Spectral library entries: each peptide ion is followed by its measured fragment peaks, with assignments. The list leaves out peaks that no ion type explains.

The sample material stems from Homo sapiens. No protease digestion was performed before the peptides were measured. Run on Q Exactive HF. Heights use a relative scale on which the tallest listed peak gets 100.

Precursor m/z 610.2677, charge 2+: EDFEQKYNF
87.056:3 "imm(N)"
102.056:10 "a1"
120.081:100 "imm(F)"
136.076:20 "imm(Y)"
166.087:19 "y1"
217.083:7 "a2"
227.067:9 "b2-H2O"
245.078:17 "b2"
249.124:5 "int(FE-CO)"
258.109:3 "int(EQ)"
263.104:6 "y2-NH3"
277.119:14 "int(FE)"
280.130:5 "y2"
374.135:9 "b3-H2O"
420.226:3 "int(QKY)"
503.178:5 "b4-H2O"
554.264:4 "y4-NH3"
571.289:13 "y4"
682.321:10 "y5-NH3"
699.349:13 "y5"
810.380:8 "y6-H2O"
811.371:9 "y6-NH3"
828.389:10 "y6"
922.395:11 "b7-H2O"
940.408:5 "b7"
975.463:6 "y7"
1037.425:13 "b8-NH3"
Certainty: 0.99

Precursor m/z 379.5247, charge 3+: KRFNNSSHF
84.081:62 "imm(K-NH3)"
87.056:13 "imm(N)"
110.072:93 "imm(H)"
120.081:100 "imm(F)"
166.087:49 "y1"
268.177:11 "b2-NH3"
303.145:14 "y2"
336.826:15 "y8+++"
390.178:9 "y3"
477.208:15 "y4"
504.736:12 "y8++"
529.290:24 "b4-NH3"
971.472:32 "b8"
Certainty: 0.99